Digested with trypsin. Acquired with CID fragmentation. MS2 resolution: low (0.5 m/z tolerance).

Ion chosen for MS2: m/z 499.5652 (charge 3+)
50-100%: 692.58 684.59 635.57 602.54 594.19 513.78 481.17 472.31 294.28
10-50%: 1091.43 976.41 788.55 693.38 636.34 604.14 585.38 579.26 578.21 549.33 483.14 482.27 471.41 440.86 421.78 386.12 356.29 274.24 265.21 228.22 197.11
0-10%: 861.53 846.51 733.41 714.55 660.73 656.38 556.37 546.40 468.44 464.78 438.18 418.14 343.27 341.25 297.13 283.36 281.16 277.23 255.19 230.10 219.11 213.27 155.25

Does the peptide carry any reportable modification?
Yes, record oxidation on M10.

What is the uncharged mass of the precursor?
1495.674 Da, the result of (m/z minus 1.00728) times 3.

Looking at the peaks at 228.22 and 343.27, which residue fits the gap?
Spacing 115.05 -> aspartate (D), residue mass 115.03.

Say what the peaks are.
y2 +FK 294.28
y4 +M[Oxidation]D 556.37
y6^3 +HV 265.21
y8^2 +FS 513.78
y9^2 +A 549.33
y10^2 +G 578.21
y11^2 +D 635.57
y12^2 +N 692.58
b2 +IN 228.22
b3 +D 343.27
b8^2 421.78
b11^2 +VM[Oxidation]D 602.54
y2-NH3 277.23
y7-H2O 861.53
b9^2 or b5 471.41

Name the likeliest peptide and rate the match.
* INDGAFSHVM[Oxidation]DFK [99%]

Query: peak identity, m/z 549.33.
Identity of m/z 549.33: y9^2 - the last 9 residues (AFSHVMDFK), charge 2+.

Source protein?
Ribonuclease 3 (rnc, P51833), residues 165 to 177.

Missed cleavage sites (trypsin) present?
No, none.